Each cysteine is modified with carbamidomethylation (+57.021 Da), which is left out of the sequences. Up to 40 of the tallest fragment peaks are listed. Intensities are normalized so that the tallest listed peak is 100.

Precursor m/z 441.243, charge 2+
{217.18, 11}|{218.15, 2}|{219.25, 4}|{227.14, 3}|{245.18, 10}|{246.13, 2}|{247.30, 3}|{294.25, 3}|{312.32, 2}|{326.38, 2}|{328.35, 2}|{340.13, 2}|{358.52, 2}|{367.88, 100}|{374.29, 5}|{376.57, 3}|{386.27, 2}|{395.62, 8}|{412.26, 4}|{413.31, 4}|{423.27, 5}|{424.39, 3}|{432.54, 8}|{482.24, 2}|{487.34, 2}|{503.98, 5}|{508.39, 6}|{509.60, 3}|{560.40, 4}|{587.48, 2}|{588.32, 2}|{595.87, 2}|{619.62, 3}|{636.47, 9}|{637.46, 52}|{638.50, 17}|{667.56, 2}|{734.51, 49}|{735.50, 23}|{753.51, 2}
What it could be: {"FPEITFK": "99%"}
Molecular formula: C44H64N8O11
Monoisotopic mass: 880.4695 Da
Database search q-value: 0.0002
Taxon: Myxococcus xanthus
Observed mass: 880.471 Da
Order not fixed by the main ion series: none
Marked peaks: y(2) at 294.25 | y(4) at 508.39 | y(5) at 637.46 | y(6) at 734.51 | y(6) 2+ at 367.88 | b(2) at 245.18 | b(3) at 374.29 | b(4) at 487.34 | b(6) at 735.50 | b(2)-H2O at 227.14 | a(2) at 217.18 | a(5) at 560.40 | prec-H2O 2+ at 432.54 | y(5) isotope at 638.50

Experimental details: Organism(s): Myxococcus xanthus DK 1622. Sample conditions: strain: DK1622; material: colony cells from interaction zone; medium: CTT agar (1.5%); pairing: wild type with wild type (non-boundary); genotype: wild type. Protease: trypsin. Spectra were acquired by CID fragmentation; the instrument was LTQ Orbitrap Velos. Fragment m/z values are accurate only to about 0.5.